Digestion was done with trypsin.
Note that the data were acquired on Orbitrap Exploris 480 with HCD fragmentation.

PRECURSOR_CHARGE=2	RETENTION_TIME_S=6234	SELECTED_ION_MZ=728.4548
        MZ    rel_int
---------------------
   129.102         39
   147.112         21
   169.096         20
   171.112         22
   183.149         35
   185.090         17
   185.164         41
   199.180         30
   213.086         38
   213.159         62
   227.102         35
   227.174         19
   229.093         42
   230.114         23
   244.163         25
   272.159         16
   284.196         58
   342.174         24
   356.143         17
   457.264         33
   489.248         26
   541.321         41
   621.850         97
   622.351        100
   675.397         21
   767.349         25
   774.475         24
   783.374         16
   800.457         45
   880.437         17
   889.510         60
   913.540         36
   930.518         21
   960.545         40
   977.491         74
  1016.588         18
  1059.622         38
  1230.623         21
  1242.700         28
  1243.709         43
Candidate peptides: {"IVAIVAPSILGQFK": "fairly confident"}
Elemental formula: C70H118N16O17
Calculated monoisotopic mass: 1454.8861 Da
Mass error: +6.2 ppm
Bonds covered: 6 of 13
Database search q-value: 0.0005
Residues whose order the peaks leave open: I1-V2, P7-F13
Marked peaks: 147.112 = y1 +K, 889.510 = y8, 960.545 = y9 +A, 1059.622 = y10 +V, 213.159 = b2 +IV, 284.196 = b3 +A, 129.102 = y1-H2O, 185.164 = a2
Likely also present: AVLGANPC(+57.02)PIVIPIGAEESFK (3+), giving 171.112 = b2, 767.349 = y7, 783.374 = b8, 880.437 = b9, 977.491 = y9